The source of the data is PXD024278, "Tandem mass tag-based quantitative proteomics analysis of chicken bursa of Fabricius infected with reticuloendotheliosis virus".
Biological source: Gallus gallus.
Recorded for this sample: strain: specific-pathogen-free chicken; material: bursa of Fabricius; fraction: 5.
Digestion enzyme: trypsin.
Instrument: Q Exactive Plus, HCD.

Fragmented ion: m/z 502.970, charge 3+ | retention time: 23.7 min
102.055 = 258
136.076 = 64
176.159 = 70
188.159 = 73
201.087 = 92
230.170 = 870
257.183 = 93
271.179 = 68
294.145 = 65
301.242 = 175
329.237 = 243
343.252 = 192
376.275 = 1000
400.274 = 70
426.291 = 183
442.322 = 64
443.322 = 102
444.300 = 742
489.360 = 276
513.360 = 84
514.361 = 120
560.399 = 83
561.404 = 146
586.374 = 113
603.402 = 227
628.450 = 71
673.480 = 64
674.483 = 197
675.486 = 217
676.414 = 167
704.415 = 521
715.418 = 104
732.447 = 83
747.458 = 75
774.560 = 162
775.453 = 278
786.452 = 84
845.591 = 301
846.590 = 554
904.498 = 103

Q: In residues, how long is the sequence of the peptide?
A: It has 9 residues.

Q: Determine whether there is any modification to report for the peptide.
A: Yes (a TMT 6/10/11-plex tag on the N-terminus and a TMT 6/10/11-plex tag on K9).

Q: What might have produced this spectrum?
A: (tmt)-LTPYAENLK(tmt)
Confidence: 0.99
Lower-ranked matches: none

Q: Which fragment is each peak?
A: y1 (376.275), tag ion (230.170), b2 (444.300), b4 (704.415), b5 (775.453), y2 (489.360), immonium E (102.055), y3 (603.402), b1 (343.252), b2-H2O (426.291), y3-NH3 (586.374), y4-NH3 (715.418), b6 (904.498), int AE (201.087), y5-NH3 (786.452), a3 (513.360), y4 (732.447), a5 (747.458), immonium Y (136.076)

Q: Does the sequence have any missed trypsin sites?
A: Zero missed sites.